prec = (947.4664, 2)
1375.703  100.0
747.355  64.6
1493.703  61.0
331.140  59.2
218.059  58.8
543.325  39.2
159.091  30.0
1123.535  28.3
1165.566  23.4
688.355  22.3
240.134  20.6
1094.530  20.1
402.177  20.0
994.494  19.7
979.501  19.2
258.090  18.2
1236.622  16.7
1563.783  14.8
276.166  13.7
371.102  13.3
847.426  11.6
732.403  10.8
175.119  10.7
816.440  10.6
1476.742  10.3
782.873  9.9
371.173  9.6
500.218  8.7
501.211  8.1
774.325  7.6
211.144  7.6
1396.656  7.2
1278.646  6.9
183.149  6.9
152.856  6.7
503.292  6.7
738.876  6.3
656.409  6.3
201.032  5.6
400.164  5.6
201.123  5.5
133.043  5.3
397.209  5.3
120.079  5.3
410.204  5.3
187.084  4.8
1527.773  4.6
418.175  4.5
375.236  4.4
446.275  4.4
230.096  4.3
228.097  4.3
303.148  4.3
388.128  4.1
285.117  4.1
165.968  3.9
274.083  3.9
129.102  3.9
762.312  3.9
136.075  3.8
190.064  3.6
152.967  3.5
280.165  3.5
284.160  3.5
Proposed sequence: GC(+57.02)ISTPLADYC(+57.02)LPGITR 99%
Modifications: carbamidomethylation on C2 and carbamidomethylation on C11
Elemental formula: C81H132N22O26S2
Matched intensity: 53%
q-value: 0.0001
Protein match: Branched-chain-amino-acid aminotransferase-like protein 1 (Mp_3g07830, A0AAF6AYH8)
Location: 479-495
Protein's organism: Marchantia polymorpha
Precursor neutral mass: 1892.918 Da
Order not fixed by the main ion series: G1-C2, G14-I15
Interpreted peaks:
- 133.04: imm(C(cam))
- 136.08: imm(Y)
- 175.12: y1+
- 183.15: int PL-CO
- 190.06: a2+
- 201.12: int IS
- 211.14: int PL
- 218.06: b2+
- 276.17: y2+
- 303.15: a3+
- 331.14: b3+
- 371.17: int C(+57.02)LP
- 397.21: int PLAD
- 400.16: b4-H2O+
- 418.18: b4+
- 446.28: y4+
- 501.21: b5-H2O+
- 543.33: y5+
- 656.41: y6+
- 688.36: y12++
- 738.88: y13++
- 816.44: y7+
- 979.50: y8+
- 1094.53: y9+
- 1165.57: y10+
- 1278.65: y11+
- 1375.70: y12+
- 1476.74: y13+
- 1563.78: y14+
Apparently also in the isolation window: SGWAPC(+57.02)IEFDTQGAVTR/2 at m/z 947.94, with y3+ 375.24, b4+ 402.18, y5+ 503.29, y7+ 732.40, y8+ 847.43, y9+ 994.49, y10+ 1123.54, y11+ 1236.62, y12+ 1396.66, y13+ 1493.70

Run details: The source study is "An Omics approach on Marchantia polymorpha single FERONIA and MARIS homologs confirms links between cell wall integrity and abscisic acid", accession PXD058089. Organism of origin: Marchantia polymorpha. Sample details: run type: fraction series; material: thallus with rhizoids; pooled conditions: Tak-1, Tak-2, Mpfer-1, Mpmri-1; extract: strong cation exchange fractionation; fraction: SCX fraction 7. The digesting enzyme was trypsin. MS/MS on Q Exactive Plus, fragmentation by HCD.